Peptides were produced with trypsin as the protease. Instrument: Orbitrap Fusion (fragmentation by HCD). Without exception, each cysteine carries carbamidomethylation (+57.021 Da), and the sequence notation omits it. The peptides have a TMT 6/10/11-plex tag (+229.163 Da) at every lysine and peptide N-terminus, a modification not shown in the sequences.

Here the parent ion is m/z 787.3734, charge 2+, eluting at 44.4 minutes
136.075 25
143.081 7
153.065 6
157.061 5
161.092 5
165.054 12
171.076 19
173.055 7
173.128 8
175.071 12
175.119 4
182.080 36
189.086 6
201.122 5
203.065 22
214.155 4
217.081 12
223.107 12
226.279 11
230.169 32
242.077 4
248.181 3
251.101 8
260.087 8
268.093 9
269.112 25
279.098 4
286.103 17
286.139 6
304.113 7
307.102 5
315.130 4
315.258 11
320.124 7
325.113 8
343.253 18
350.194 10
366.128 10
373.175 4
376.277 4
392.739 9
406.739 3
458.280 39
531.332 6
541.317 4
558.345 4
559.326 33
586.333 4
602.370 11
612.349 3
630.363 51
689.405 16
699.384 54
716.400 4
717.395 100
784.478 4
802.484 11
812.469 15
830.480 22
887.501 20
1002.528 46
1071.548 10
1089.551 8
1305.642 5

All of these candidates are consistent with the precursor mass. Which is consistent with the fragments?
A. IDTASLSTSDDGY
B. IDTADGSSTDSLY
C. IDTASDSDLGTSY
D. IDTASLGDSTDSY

D

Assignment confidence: 99%
Annotation: {"Imm-Y": 136.075, "int(ST-CO)": 161.092, "int(ST-H2O)": 171.076, "int(GD)": 173.055, "int(SL-CO)": 173.128, "int(DS-CO)": 175.071, "y1": 182.080, "int(ST)": 189.086, "int(SL)": 201.122, "int(DS)": 203.065, "int(DT)": 217.081, "intact tag": 230.169, "int(GDS-H2O)": 242.077, "y2-H2O": 251.101, "int(GDS)": 260.087, "y2": 269.112, "int(DST-H2O)": 286.103, "int(LGD)": 286.139, "int(DST)": 304.113, "a1": 315.258, "b1": 343.253, "y3-H2O": 366.128, "b2": 458.280, "a3": 531.332, "b3-H2O": 541.317, "b3": 559.326, "a4": 602.370, "b4-H2O": 612.349, "b4": 630.363, "a5": 689.405, "b5-H2O": 699.384, "b5": 717.395, "a6": 802.484, "b6-H2O": 812.469, "b6": 830.480, "b7": 887.501, "b8": 1002.528, "b9-H2O": 1071.548, "b9": 1089.551, "b11": 1305.642}